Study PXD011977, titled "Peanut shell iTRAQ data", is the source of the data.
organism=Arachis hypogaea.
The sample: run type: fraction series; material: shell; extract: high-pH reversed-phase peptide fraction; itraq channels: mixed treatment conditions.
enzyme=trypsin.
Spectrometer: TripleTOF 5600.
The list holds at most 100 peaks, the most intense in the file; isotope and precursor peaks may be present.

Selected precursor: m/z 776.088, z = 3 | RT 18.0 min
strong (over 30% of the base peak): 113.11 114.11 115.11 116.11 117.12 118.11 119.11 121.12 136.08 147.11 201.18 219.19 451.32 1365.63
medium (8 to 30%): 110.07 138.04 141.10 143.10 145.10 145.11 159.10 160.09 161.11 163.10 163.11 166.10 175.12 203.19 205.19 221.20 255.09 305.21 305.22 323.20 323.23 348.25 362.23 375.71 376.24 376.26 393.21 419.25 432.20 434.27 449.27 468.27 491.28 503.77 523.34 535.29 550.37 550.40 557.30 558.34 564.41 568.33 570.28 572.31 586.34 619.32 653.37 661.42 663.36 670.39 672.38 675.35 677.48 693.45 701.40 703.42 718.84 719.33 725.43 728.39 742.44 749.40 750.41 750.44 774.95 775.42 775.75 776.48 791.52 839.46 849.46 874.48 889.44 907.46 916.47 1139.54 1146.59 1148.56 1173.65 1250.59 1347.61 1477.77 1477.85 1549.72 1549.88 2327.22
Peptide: [iTRAQ8plex]-GSHYTGVEDDAVNIIK[iTRAQ8plex]
Reliability: 99%
Close rivals: nothing close
Elemental formula: C88[13C]14H164N26[15N]2O33
Calculated mass: 2325.2426 Da
Intensity explained: 38%
Bond coverage: 11 of 15
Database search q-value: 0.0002
Precursor neutral mass: 2325.242 Da
Residues the ladder does not order: H3-Y4, T5-G6, E8-D9
Fragment assignments: 451.32 y1 | 118.11 reporter | 116.11 reporter | 114.11 reporter | 115.11 reporter | 117.12 reporter | 113.11 reporter | 121.12 reporter | 119.11 reporter | 1365.63 b10 | 136.08 imm. Y | 907.46 b6 | 110.07 imm. H | 718.84 b11^2 | 1347.61 b10-H2O | 677.48 y3 | 889.44 b6-H2O | 791.52 y4 | 362.23 b1 | 503.77 b7^2 | 558.34 a3 | 1250.59 b9 | 749.40 b4 | 701.40 y10-H2O^2 | 449.27 b2